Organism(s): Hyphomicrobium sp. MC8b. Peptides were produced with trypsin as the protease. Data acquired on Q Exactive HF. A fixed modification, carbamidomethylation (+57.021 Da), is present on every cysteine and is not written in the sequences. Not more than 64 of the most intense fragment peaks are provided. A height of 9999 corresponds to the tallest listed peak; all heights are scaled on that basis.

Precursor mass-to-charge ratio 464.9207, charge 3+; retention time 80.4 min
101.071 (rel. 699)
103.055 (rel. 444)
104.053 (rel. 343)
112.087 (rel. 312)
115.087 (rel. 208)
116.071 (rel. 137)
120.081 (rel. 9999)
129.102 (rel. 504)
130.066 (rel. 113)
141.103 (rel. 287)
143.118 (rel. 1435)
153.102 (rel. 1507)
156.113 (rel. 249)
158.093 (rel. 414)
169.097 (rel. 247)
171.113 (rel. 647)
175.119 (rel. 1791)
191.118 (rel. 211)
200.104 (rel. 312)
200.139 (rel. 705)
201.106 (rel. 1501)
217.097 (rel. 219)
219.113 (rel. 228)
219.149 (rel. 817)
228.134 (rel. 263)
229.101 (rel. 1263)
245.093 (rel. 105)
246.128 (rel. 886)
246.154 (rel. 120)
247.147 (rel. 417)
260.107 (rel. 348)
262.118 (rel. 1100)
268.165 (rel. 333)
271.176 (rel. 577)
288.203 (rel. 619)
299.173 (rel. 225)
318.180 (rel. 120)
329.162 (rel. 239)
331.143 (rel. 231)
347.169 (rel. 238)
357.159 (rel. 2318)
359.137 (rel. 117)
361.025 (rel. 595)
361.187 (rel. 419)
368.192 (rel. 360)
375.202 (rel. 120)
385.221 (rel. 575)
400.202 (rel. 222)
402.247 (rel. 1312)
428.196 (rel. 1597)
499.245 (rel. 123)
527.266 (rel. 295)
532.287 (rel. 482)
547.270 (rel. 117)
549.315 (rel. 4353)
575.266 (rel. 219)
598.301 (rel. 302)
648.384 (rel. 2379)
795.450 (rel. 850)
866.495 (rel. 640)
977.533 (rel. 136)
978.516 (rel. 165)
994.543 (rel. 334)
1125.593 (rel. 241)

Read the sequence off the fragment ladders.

The precursor at m/z 464.9207, charge 3+, has a neutral mass of 1391.740 Da.

y ladder from the C-terminus, baseline water + proton = 19.018:
y1 175.119: +156.101 = R
y2 288.203: +113.084 = L/I
y3 402.247: +114.044 = N
y4 549.315: +147.068 = F
y5 648.384: +99.069 = V
y6 795.450: +147.066 = F
y7 866.495: +71.045 = A
y8 994.543: +128.048 = Q
y9 1125.593: +131.050 = M
Remainder from the last y ion to MH+: 267.15 = an unread stretch

b series | from N-terminus | start H+ (1.007):
b2 171.113: +170.106 = perhaps A + V, or G + L/I (order unknown)
b3 268.165: +97.052 = P
b5 527.266: +259.101 = perhaps C(+57.02) + V, or M + Q (order unknown)
b6 598.301: +71.035 = A

Together the steps give <gap 170.106>PMQAFVFNLR, with each open stretch written as its mass. L = Leu or Ile.

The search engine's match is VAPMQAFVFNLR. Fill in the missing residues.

- VA: calculated 170.106, observed 170.106
Whole peptide: calculated 1391.738 Da, measured 1391.740.

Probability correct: 0.99
Peak annotations: 101.071 (Q immonium), 104.053 (M immonium), 112.087 (R-NH3 immonium), 120.081 (F immonium), 141.103 (int AP-CO), 143.118 (a2+), 153.102 (b2-H2O+), 158.093 (y1-NH3+), 169.097 (int AP), 171.113 (b2+), 175.119 (y1+), 191.118 (int AF-CO), 200.104 (int QA), 200.139 (int NL-CO), 201.106 (int PM-CO), 219.113 (int AF), 219.149 (int FV-CO), 228.134 (int NL), 229.101 (int PM), 247.147 (int FV), 260.107 (int MQ), 262.118 (int FN), 268.165 (b3+), 271.176 (y2-NH3+), 288.203 (y2+), 318.180 (int AFV), 331.143 (int MQA), 347.169 (int QAF), 357.159 (int PMQ), 361.187 (int VFN), 375.202 (int FNL), 385.221 (y3-NH3+), 402.247 (y3+), 428.196 (int APMQ), 527.266 (b5+), 532.287 (y4-NH3+), 549.315 (y4+), 575.266 (int PMQAF), 598.301 (b6+), 648.384 (y5+), 795.450 (y6+), 866.495 (y7+), 994.543 (y8+), 1125.593 (y9+)